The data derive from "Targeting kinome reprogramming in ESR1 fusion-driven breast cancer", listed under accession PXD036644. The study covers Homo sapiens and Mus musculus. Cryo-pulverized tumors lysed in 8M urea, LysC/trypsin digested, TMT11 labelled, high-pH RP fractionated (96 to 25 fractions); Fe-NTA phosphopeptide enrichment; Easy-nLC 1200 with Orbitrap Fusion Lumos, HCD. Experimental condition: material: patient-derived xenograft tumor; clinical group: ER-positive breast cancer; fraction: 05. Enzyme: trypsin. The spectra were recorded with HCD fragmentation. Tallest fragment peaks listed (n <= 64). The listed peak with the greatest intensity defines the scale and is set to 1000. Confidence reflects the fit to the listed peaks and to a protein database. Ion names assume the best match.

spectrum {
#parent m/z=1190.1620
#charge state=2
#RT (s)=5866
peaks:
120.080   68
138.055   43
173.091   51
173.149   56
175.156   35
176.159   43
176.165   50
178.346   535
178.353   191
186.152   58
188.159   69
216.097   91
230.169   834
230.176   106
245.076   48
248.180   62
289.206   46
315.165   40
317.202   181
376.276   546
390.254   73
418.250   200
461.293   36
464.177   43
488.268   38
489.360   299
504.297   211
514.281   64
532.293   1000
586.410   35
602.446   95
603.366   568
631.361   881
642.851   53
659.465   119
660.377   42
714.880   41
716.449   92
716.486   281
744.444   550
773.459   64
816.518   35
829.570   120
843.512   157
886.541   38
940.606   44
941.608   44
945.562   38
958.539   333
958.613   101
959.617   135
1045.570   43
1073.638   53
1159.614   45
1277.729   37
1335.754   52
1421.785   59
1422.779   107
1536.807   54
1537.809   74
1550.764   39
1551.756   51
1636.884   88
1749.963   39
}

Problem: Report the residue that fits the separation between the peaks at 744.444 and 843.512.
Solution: Peak-to-peak difference 99.068; matches valine (V), residue mass 99.068.

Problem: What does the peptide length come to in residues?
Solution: The peptide has 19 residues.

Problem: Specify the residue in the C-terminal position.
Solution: That is lysine (K).

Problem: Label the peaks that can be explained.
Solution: 120.080 imm(F), 216.097 internal TN, 230.169 intact tag, 245.076 internal DE, 289.206 a1, 315.165 internal TNV, 317.202 b1, 376.276 y1, 390.254 a2, 418.250 b2, 489.360 y2, 504.297 a3, 514.281 b3-18, 532.293 b3, 602.446 y3, 603.366 a4, 631.361 b4, 659.465 y4, 716.449 a5, 716.486 y5, 744.444 b5, 829.570 y6, 843.512 b6, 940.606 y7-18, 941.608 y7-18 isotope, 958.539 b7, 958.613 y7, 1045.570 b8, 1073.638 y8, 1159.614 b10, 1277.729 y10, 1421.785 y12, 1536.807 y13, 1537.809 y13 isotope, 1550.764 b13, 1551.756 b13 isotope

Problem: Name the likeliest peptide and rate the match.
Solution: (tmt)-STNVIVDSGGFDELGGLLK(tmt)
Confidence: 99%
Lower-ranked matches: none in contention

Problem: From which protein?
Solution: Phosphatidylinositol-binding clathrin assembly protein (PICALM, Q13492, Homo sapiens), residues 497 to 515.